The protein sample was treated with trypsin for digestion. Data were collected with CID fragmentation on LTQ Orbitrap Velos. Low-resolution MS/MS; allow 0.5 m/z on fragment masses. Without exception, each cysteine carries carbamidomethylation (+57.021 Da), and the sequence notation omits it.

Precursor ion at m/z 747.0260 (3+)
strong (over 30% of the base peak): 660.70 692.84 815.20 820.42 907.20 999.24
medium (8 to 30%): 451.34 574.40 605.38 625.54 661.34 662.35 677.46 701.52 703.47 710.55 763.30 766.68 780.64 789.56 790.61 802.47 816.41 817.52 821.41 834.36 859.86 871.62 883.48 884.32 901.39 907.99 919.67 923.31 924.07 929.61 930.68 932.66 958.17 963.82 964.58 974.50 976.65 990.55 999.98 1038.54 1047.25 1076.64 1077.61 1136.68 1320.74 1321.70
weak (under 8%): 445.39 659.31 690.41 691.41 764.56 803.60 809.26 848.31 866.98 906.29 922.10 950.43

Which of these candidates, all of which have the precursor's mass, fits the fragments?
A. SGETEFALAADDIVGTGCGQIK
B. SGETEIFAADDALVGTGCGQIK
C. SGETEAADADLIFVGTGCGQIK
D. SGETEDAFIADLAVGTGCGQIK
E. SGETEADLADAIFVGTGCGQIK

D. The counts of b and y ions that match are 11 for A, 12 for B, 9 for C, 14 for D and 12 for E.

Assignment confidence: very strong
Assignments: 445.39: y4; 605.38: y5; 662.35: y6; 763.30: y7; 820.42: y8; 919.67: y9; 990.55: y10; 1076.64: y21(2+); 690.41: b7; 950.43: b9; 1136.68: b11; 625.54: b12(2+); 1320.74: b13; 660.70: b13(2+); 710.55: b14(2+); 789.56: b16(2+); 1047.25: b21(2+); 901.39: y9-H2O; 692.84: y14-H2O(2+); 821.41: y8 iso1; 1321.70: b13 iso1